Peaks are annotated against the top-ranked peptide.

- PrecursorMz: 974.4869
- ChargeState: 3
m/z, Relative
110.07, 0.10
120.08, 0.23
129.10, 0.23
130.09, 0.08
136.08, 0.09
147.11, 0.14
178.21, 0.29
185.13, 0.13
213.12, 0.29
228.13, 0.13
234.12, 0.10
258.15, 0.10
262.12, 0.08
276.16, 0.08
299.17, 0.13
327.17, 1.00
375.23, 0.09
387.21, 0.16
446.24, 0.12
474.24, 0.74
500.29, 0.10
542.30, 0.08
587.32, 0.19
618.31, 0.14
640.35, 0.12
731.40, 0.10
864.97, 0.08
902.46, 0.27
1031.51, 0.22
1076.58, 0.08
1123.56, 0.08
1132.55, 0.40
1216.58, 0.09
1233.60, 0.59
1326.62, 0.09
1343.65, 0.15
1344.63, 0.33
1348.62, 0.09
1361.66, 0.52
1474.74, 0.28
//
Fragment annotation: no assignments
Top hit: unknown

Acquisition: Source organism: Borreliella burgdorferi. Experimental condition: run type: fraction series; strain: B31-5A4; extract: total proteome, high pH reversed-phase fractionation; fraction: fraction 12.